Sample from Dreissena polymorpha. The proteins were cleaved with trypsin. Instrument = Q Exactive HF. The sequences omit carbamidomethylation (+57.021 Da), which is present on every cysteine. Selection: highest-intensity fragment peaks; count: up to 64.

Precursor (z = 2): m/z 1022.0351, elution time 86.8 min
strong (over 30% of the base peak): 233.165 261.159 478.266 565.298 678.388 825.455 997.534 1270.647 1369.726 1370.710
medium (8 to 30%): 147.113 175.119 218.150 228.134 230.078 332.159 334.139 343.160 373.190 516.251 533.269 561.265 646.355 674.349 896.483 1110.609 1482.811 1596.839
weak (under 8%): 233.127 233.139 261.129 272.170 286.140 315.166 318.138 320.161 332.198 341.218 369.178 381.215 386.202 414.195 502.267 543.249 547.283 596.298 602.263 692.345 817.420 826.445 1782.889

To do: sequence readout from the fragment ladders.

A precursor at m/z 1022.0351 with charge 2+ means a neutral mass of 2042.056 Da.

y ladder as read from the C-terminus, with water plus a proton (19.018) as the base:
y1 147.113: +128.095 = K
y2 218.150: +71.037 = A
y3 381.215: +163.065 = Y
y4 478.266: +97.051 = P
y5 565.298: +87.032 = S
y6 678.388: +113.090 = L/I
y7 825.455: +147.067 = F
y8 896.483: +71.028 = A
y9 997.534: +101.051 = T
y10 1110.609: +113.075 = L/I
y11 1270.647: +160.038 = C(+57.02)
y12 1369.726: +99.079 = V
y13 1482.811: +113.085 = L/I
y? 1596.839: +114.028 = a gap consistent with N, or G + G
y? 1782.889: +186.050 = maybe A + D, or E + G; order not shown
From the final y ion to the whole peptide (MH+): 260.17 = an unresolved gap

The b-ion series, read from the N-terminus, with a start of 1.007 (one proton):
b2 261.159: +260.152 = maybe F + L/I; order not shown
b3 332.198: +71.039 = A
b? 561.265: +229.067 = maybe D + N; order not shown
b? 674.349: +113.084 = L/I

From b 332.198, y 1596.839 and the neutral mass: 115.03 = D

What the steps support is (260.152 Da)AD(114.028 Da)LVCLTAFLSPYAK; they leave the rest open. Each L may be isoleucine.

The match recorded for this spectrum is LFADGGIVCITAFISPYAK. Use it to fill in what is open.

LF weighs 260.152, for the gap of 260.152.
GG weighs 114.043, for the gap of 114.028.
The peptide's calculated mass is 2042.055 Da.

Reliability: very high, 99%
Peak assignments: 478.266 y4 | 565.298 y5 | 1270.647 y11 | 1369.726 y12 | 233.165 a2 | 261.159 b2 | 997.534 y9 | 825.455 y7 | 678.388 y6 | 561.265 b6 | 896.483 y8 | 228.134 internal GGI | 1596.839 y15 | 1110.609 y10 | 343.160 internal DGGI | 218.150 y2 | 334.139 internal FAD | 646.355 a7 | 332.159 internal PYA | 533.269 a6 | 147.113 y1 | 230.078 internal DGG | 1482.811 y13 | 674.349 b7 | 373.190 internal IVC | 1782.889 y17 | 547.283 y5-H2O | 543.249 b6-H2O | 320.161 internal TAF | 332.198 b3 | 381.215 y3